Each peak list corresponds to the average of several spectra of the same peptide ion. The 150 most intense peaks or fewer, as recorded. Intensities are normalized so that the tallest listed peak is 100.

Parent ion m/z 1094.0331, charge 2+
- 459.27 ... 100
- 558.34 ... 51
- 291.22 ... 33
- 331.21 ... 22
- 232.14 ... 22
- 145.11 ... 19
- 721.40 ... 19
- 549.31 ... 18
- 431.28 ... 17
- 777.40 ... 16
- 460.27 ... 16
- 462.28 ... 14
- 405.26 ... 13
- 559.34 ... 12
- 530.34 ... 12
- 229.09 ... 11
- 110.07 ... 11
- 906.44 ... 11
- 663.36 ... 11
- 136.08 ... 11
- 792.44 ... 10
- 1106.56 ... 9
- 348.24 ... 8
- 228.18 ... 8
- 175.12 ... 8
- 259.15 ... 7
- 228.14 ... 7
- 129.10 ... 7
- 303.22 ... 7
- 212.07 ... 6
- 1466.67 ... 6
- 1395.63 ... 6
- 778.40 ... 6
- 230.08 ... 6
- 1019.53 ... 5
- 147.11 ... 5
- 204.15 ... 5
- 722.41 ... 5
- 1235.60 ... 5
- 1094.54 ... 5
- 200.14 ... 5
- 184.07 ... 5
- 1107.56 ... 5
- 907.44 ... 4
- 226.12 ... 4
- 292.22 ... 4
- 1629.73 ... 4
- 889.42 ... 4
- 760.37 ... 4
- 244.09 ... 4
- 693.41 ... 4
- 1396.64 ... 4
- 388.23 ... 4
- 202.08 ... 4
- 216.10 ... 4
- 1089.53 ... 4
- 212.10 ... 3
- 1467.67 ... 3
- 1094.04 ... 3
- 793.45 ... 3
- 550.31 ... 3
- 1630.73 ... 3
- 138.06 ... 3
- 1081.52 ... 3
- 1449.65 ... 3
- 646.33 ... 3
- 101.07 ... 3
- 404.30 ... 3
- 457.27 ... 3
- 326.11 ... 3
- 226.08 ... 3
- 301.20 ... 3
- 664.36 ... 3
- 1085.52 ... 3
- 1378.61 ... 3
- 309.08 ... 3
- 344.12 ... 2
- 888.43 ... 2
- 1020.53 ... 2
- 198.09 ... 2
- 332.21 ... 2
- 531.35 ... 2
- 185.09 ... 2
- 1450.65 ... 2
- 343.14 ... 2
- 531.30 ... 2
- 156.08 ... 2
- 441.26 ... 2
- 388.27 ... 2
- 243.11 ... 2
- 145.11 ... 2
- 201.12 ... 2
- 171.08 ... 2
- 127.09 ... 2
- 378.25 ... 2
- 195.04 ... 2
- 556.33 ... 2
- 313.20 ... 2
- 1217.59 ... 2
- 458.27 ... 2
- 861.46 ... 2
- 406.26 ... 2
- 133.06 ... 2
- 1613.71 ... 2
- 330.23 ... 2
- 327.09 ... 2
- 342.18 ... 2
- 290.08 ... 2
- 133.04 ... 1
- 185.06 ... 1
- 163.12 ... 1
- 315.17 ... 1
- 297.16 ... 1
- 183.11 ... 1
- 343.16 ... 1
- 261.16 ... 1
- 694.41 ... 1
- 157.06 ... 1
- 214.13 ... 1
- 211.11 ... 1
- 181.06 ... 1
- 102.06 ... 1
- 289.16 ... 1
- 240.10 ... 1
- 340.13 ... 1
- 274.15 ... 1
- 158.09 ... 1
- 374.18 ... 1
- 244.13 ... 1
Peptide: (itraq4)-SVQVYAC(cam)ESLENNSGNK(itraq4)
Probability correct: 99%
Bonds covered: 16 of 16
Stretches of unproven order: none
Peak assignments: 459.27 b3+; 558.34 b4+; 291.22 y1+; 331.21 b2+; 232.14 b1+; 145.11 whole tag; 721.40 b5+; 549.31 y4+; 431.28 a3+; 777.40 y6+; 460.27 b3+ M+1; 462.28 y3+; 405.26 y2+; 559.34 b4+ M+1; 530.34 a4+; 229.09 internal NN; 906.44 y7+; 663.36 y5+; 136.08 imm. Y; 792.44 b6+; 1106.56 y9+; 228.14 internal VQ; 303.22 a2+; 1466.67 y12+; 1395.63 y11+; 778.40 y6+ M+1; 1019.53 y8+; 204.15 a1+; 722.41 b5+ M+1; 1235.60 y10+; 1094.54 parent++ M+1; 200.14 internal VQ-CO; 184.07 internal NS-H2O; 1107.56 y9+ M+1; 907.44 y7+ M+1; 292.22 y1+ M+1; 1629.73 y13+; 889.42 y7-NH3+; 760.37 y6-NH3+; 244.09 internal EN; 693.41 a5+; 1396.64 y11+ M+1; 388.23 y2-NH3+; 202.08 internal NS; 216.10 internal EN-CO; 1089.53 y9-NH3+; 1467.67 y12+ M+1; 1094.04 parent++; 793.45 b6+ M+1; 550.31 y4+ M+1; 1630.73 y13+ M+1; 1081.52 b8+; 1449.65 y12-NH3+; 646.33 y5-NH3+; 101.07 imm. Q; 226.08 internal EN-H2O; 664.36 y5+ M+1; 1085.52 parent-NH3++; 1378.61 y11-NH3+; 888.43 y7-H2O+; 1020.53 y8+ M+1; 332.21 b2+ M+1; 531.35 a4+ M+1; 1450.65 y12-NH3+ M+1; 531.30 y4-H2O+; 441.26 b3-H2O+; 201.12 internal SL; 313.20 b2-H2O+; 1217.59 y10-H2O+; 406.26 y2+ M+1; 290.08 internal C(cam)E; 133.04 imm. C(cam); 183.11 internal SL-H2O; 694.41 a5+ M+1; 102.06 imm. E

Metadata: Source organism: Plasmodium falciparum. Fragmentation mode: HCD.